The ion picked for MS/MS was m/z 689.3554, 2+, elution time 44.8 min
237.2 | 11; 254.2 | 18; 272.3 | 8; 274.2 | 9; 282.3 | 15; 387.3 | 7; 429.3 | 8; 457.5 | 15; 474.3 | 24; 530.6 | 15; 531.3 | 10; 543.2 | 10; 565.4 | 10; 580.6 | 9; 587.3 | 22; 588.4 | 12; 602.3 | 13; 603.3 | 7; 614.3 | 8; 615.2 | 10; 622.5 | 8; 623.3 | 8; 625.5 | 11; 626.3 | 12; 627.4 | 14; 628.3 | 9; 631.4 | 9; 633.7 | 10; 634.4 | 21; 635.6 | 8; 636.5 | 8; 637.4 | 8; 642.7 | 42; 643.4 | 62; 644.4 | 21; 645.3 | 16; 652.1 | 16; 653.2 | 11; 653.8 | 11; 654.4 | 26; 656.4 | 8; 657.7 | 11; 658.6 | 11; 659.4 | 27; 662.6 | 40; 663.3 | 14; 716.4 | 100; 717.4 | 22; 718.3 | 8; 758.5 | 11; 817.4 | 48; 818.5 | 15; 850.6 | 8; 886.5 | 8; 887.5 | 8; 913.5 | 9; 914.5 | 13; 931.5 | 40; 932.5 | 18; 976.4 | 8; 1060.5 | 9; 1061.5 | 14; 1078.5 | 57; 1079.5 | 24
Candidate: E[+57.0215]LFNTGGQSLVR
Confidence in the match: tentative, 55%
Could also be: [+57.0215]-ELFNTGGQSLVR (doubtful, 15%)
The doubt is over which residue is modified.
Peak labels, assuming the first:
274.2  y2+ +VR
387.3  y3+ +L
474.3  y4+ +S
602.3  y5+ +Q
659.4  y6+ +G
716.4  y7+ +G
817.4  y8+ +T
931.5  y9+ +N
1078.5  y10+ +F
913.5  y9-H2O+
914.5  y9-NH3+
1060.5  y10-H2O+
1061.5  y10-NH3+
429.3  b3-H2O+
543.2  b4-H2O+
886.5  b8-H2O+
272.3  a2+
634.4  a5+
717.4  y7+ isotope
818.5  y8+ isotope
932.5  y9+ isotope
1079.5  y10+ isotope

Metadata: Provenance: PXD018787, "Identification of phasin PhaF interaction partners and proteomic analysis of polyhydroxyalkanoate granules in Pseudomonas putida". The specimen is from Pseudomonas putida KT2440. Experimental condition: strain: KT2440; material: PHA granules; medium: M63 nitrogen-limited minimal medium with 15 mM sodium octanoate; time: 24 hours; extract: sucrose gradient granule isolation. The peptides result from digestion with trypsin. Data were collected with CID fragmentation on LTQ Orbitrap Velos. Low-resolution MS/MS; allow 0.5 m/z on fragment masses.